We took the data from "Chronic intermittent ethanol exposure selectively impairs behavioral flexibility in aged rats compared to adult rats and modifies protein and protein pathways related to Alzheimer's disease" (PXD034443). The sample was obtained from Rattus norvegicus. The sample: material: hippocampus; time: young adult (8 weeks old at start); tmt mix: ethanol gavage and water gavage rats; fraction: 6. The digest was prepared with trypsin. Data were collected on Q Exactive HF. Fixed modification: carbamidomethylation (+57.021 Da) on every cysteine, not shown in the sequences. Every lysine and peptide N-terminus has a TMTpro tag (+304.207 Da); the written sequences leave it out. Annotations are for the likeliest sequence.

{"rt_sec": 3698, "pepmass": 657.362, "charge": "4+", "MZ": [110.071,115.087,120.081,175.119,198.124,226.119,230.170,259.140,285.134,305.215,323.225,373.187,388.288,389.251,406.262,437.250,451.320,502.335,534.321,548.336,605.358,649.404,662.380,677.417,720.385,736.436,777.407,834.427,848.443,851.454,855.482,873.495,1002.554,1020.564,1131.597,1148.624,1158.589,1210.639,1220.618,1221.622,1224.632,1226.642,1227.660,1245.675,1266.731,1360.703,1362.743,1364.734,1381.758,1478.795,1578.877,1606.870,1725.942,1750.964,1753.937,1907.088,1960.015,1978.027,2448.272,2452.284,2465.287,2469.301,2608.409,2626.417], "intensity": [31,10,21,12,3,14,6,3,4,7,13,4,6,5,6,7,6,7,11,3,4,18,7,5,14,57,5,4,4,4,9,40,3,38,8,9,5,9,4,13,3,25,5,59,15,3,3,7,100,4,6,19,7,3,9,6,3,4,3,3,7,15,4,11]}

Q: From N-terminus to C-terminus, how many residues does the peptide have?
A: 17 residues long.

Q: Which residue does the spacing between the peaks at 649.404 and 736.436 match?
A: Taking the difference yields 87.032, in agreement with serine (S), residue mass 87.032.

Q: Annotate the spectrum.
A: 1381.758 -> b7, 1245.675 -> y10, 736.436 -> y6, 873.495 -> y7, 1020.564 -> y8, 110.071 -> imm. H, 120.081 -> imm. F, 1606.870 -> b9, 649.404 -> y5, 1266.731 -> b6, 226.119 -> internal-PQ, 720.385 -> b4, 175.119 -> y1, 2626.417 -> precursor, 534.321 -> b2, 1753.937 -> b10, 1148.624 -> y9, 855.482 -> y7-H2O, 1131.597 -> y9-NH3, 662.380 -> internal-DNK, 437.250 -> y7²⁺, 1725.942 -> a10, 502.335 -> y4, 1364.734 -> b7-NH3, 305.215 -> cleaved tag, 406.262 -> b1, 1578.877 -> a9, 777.407 -> internal-DNKD, 1227.660 -> y10-H2O, 389.251 -> y3, 605.358 -> b3, 285.134 -> internal-FH, 373.187 -> internal-PQF, 834.427 -> b5, 1978.027 -> b12, 1002.554 -> y8-H2O, 198.124 -> internal-PQ-CO, 1360.703 -> y11, 259.140 -> y2-NH3, 548.336 -> internal-KD, 1960.015 -> b12-H2O

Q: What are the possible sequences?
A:
  TQADNKDPQFHSFIITR (99%)

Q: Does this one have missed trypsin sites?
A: Missed cleavage count: 1; located after K6.

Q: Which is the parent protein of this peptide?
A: DENN domain containing 5B (Dennd5b, A0A8I5ZYN4), residues 90 to 106; the same sequence is also encoded elsewhere (other genes: 1).

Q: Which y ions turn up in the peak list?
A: y1, y3, y4, y5, y6, y7, y8, y9, y10 and y11.